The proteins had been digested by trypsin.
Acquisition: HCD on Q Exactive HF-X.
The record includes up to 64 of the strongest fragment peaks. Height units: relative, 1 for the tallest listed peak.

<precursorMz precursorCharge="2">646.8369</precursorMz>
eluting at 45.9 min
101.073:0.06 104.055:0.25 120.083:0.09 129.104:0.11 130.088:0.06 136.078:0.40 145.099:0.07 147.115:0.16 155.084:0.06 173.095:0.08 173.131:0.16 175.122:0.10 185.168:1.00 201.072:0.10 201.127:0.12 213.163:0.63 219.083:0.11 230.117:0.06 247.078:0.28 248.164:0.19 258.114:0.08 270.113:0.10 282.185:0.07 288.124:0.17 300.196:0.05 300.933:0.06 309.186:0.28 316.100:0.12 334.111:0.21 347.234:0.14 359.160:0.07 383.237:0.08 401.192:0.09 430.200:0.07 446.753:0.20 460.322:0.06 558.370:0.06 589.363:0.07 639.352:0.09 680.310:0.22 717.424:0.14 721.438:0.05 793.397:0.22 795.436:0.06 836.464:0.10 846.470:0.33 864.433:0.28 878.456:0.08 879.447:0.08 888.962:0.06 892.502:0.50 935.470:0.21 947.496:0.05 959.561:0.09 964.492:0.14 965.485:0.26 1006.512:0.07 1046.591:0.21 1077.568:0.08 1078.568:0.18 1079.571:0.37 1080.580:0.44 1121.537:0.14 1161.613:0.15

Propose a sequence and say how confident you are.
MDSLEQELVTK (probable, 90%)

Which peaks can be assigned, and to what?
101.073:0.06[Q immonium] 104.055:0.25[M immonium] 120.083:0.09[?] 129.104:0.11[y1-H2O] 130.088:0.06[y1-NH3] 136.078:0.40[?] 145.099:0.07[?] 147.115:0.16[y1] 155.084:0.06[?] 173.095:0.08[?] 173.131:0.16[?] 175.122:0.10[?] 185.168:1.00[?] 201.072:0.10[?] 201.127:0.12[?] 213.163:0.63[?] 219.083:0.11[a2] 230.117:0.06[?] 247.078:0.28[b2] 248.164:0.19[y2] 258.114:0.08[?] 270.113:0.10[?] 282.185:0.07[?] 288.124:0.17[?] 300.196:0.05[?] 300.933:0.06[?] 309.186:0.28[?] 316.100:0.12[b3-H2O] 334.111:0.21[b3] 347.234:0.14[y3] 359.160:0.07[?] 383.237:0.08[?] 401.192:0.09[?] 430.200:0.07[?] 446.753:0.20[?] 460.322:0.06[y4] 558.370:0.06[?] 589.363:0.07[y5] 639.352:0.09[?] 680.310:0.22[?] 717.424:0.14[y6] 721.438:0.05[?] 793.397:0.22[?] 795.436:0.06[?] 836.464:0.10[?] 846.470:0.33[y7] 864.433:0.28[?] 878.456:0.08[?] 879.447:0.08[?] 888.962:0.06[?] 892.502:0.50[?] 935.470:0.21[?] 947.496:0.05[?] 959.561:0.09[y8] 964.492:0.14[?] 965.485:0.26[?] 1006.512:0.07[?] 1046.591:0.21[y9] 1077.568:0.08[?] 1078.568:0.18[?] 1079.571:0.37[?] 1080.580:0.44[?] 1121.537:0.14[?] 1161.613:0.15[y10]